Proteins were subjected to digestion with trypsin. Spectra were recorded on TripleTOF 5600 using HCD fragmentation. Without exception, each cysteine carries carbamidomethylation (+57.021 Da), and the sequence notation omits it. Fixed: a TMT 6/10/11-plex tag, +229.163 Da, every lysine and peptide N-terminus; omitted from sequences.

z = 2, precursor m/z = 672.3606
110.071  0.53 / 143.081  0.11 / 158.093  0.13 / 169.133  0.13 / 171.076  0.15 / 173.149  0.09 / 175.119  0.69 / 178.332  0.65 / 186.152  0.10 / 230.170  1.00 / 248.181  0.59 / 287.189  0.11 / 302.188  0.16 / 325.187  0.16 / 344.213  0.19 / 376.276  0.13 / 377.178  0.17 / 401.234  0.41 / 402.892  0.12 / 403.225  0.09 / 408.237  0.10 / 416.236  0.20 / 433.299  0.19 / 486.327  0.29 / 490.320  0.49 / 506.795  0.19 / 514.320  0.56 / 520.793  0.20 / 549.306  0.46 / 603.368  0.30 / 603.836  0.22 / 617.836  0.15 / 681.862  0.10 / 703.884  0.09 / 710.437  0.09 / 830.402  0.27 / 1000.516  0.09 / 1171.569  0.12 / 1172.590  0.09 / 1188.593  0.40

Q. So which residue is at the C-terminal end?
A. Arginine, symbol R.

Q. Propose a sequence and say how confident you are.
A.
#1 NGLPVQESDR (0.99)

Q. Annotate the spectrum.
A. 158.093: y1-NH3, 175.119: y1, 230.170: whole tag, 325.187: internal PVQ, 344.213: b1, 377.178: y3, 401.234: b2, 486.327: a3, 514.320: b3, 710.437: b5, 830.402: y7, 1000.516: y9

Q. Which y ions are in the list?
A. y1, y3, y7 and y9.

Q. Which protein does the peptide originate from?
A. Myosin-binding protein C, slow-type (MYBPC1, Q00872), residues 467 to 476.

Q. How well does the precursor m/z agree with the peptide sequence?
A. The m/z calculates to 672.3595, so the error is +1.7 ppm.